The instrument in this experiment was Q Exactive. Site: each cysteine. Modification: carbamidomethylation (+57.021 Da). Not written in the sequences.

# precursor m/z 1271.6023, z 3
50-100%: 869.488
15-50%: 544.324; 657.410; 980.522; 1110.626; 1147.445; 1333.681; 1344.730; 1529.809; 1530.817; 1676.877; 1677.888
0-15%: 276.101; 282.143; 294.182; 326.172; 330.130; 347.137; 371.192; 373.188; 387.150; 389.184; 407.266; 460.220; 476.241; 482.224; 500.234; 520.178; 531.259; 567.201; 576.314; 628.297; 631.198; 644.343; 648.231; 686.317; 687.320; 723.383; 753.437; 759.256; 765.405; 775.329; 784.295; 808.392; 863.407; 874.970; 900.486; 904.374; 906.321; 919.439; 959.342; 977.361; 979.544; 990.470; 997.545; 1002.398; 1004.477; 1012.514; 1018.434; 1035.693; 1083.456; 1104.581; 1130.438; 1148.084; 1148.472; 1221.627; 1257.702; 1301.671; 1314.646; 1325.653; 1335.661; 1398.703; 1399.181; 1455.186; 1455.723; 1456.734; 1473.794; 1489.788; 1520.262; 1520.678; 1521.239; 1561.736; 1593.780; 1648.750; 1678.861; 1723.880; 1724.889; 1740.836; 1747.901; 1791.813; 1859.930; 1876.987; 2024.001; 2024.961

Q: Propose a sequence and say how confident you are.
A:
1) GIAEEQM[+15.9949]ENEPQFSAIM[+15.9949]QAFGQSFLQPDIHLFK (very high)

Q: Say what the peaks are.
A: y7 at 869.49 | y13 M+1 at 1530.82 | y23++ at 1333.68 | y13 at 1529.81 | y11 at 1344.73 | b10 at 1147.45 | y14 M+1 at 1677.89 | y8-NH3 at 980.52 | y5 at 657.41 | y4 at 544.32 | y14 at 1676.88 | y9 at 1110.63 | y10 at 1257.70 | internal-PDIHL at 576.31 | y8 at 997.55 | b10-NH3 at 1130.44 | y15 at 1747.90 | internal-PQFSA at 531.26 | internal-QM[+15.9949] at 276.10 | b4 at 371.19 | internal-M[+15.9949]QA at 347.14 | b8 at 904.37 | internal-PQF at 373.19 | b7 at 775.33 | y8-H2O at 979.54 | y13++ at 765.41 | y23-CH4SO++ at 1301.67 | internal-PQFSAI at 644.34 | internal-PDIHLF at 723.38 | b6 at 628.30 | internal-AEE at 330.13 | y2 at 294.18 | y28-NH3++ at 1648.75 | internal-EEQ at 387.15 | y3 at 407.27 | internal-IM[+15.9949]Q at 389.18 | b10-CH4SO at 1083.46 | b5-H2O at 482.22 | internal-PQFS at 460.22 | b5 at 500.23 | internal-M[+15.9949]ENE at 520.18 | internal-PDI at 326.17

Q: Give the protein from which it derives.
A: Exportin-6 (XPO6, Q96QU8), residues 965 to 997.

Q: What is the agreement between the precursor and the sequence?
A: Calculated m/z: 1271.6027; error: -0.3 ppm.

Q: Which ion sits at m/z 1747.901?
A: m/z 1747.901: y15, the last 15 residues (AFGQSFLQPDIHLFK), charge 1+.